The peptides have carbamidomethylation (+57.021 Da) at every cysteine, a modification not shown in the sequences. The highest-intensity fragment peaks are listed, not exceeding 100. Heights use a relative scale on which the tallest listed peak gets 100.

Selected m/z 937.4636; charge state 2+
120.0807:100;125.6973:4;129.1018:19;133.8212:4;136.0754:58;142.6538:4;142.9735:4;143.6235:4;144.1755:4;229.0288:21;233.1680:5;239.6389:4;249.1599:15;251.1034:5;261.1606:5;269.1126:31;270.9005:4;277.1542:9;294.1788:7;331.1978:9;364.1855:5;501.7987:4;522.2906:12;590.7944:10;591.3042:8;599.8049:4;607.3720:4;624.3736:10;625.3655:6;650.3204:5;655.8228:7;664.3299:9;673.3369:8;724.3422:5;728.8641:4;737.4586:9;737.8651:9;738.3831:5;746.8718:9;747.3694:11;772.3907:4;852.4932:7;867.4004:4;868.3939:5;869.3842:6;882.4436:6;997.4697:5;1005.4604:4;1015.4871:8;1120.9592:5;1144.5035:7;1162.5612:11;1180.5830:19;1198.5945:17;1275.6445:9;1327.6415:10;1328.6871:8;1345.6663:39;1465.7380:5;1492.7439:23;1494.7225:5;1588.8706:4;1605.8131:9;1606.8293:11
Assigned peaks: 120.0807 imm. F, 136.0754 imm. Y, 249.1599 int. LY-CO, 251.1034 y2-H2O, 261.1606 int. FL, 269.1126 y2, 277.1542 int. LY, 331.1978 b3, 364.1855 y3-H2O, 522.2906 int. PPVLD, 590.7944 b12-H2O++, 599.8049 b12++, 624.3736 b6, 664.3299 b13-H2O++, 673.3369 b13++, 737.4586 b7, 737.8651 b14-H2O++, 746.8718 b14++, 747.3694 b14++ M+1, 852.4932 b8, 1180.5830 b12-H2O, 1198.5945 b12, 1327.6415 b13-H2O, 1345.6663 b13, 1492.7439 b14, 1605.8131 b15, 1606.8293 b15 M+1
Peptide: KTTPPVLDSDGSFFLYS
Confidence: 99%
Intensity explained: 67%

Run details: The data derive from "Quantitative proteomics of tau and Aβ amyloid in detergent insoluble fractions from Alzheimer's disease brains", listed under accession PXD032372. The sample analysed here came from Homo sapiens. Recorded for this sample: material: frontal cortex; clinical group: Alzheimer's disease. Cleavage enzyme: Lys-N. Spectra were acquired by HCD fragmentation; the instrument was Orbitrap Eclipse.